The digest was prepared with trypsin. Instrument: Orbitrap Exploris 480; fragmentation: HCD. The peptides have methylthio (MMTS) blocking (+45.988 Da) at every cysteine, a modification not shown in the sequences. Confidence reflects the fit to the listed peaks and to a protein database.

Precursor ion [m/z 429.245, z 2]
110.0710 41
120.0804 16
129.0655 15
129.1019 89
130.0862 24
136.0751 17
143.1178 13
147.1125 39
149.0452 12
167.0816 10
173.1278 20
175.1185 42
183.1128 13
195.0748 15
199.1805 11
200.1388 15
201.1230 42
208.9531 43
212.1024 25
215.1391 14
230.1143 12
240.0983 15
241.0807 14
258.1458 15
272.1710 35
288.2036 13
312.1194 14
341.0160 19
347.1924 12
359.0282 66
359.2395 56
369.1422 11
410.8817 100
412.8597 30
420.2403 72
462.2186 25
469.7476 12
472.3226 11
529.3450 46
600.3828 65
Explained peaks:
175.1185	y(1) +R
288.2036	y(2) +L
359.2395	y(3) +A
472.3226	y(4) +I
529.3450	y(5) +G
600.3828	y(6) +A
240.0983	b(2)-18
241.0807	b(2)-17
312.1194	b(3)-17
369.1422	b(4)-17
230.1143	a(2)
420.2403	parent-18^2+
Peptide candidates:
1. QEAGIALR (99%)
PTMs: none
Molecular formula: C36H64N12O12
Monoisotopic mass: 856.4767 Da
Cleavages seen: 6 of 7
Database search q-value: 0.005
Observed mass: 856.475 Da
Residues the ladder does not order: Q1-E2